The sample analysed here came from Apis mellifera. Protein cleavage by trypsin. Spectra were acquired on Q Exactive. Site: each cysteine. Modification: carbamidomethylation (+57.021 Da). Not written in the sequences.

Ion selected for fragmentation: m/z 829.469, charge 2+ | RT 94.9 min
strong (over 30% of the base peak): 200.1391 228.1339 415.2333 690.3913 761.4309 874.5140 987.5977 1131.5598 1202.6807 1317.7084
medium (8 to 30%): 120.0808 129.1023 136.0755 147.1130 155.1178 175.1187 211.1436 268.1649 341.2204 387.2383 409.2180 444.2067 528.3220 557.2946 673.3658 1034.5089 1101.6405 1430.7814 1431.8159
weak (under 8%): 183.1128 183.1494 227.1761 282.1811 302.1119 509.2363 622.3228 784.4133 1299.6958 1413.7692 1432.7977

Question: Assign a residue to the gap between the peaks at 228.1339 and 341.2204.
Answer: Gap of 113.0865 observed, consistent with residue mass 113.0841 for leucine or isoleucine (L/I).

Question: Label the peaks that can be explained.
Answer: 874.5140 is y(8), 761.4309 is y(7), 690.3913 is y(6), 200.1391 is a(2), 1317.7084 is y(12), 1202.6807 is y(11), 987.5977 is y(9), 228.1339 is b(2), 1101.6405 is y(10), 1430.7814 is y(13), 120.0808 is imm. F, 557.2946 is b(5), 341.2204 is b(3), 175.1187 is y(1), 409.2180 is y(3), 673.3658 is y(6)-17, 444.2067 is internal LDTN, 282.1811 is internal LAP, 784.4133 is b(7), 227.1761 is internal IL, 1299.6958 is y(12)-18, 1413.7692 is y(13)-17

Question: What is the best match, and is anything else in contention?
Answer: NILDTNLLAPAIFSR (secure)

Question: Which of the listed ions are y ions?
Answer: y1, y3, y6, y7, y8, y9, y10, y11, y12 and y13.

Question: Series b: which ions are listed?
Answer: b2, b3, b5 and b7.

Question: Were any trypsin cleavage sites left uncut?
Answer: Count: 0.

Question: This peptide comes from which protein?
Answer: Farnesol dehydrogenase (724721, A0A7M7G1U9), residues 108 to 122.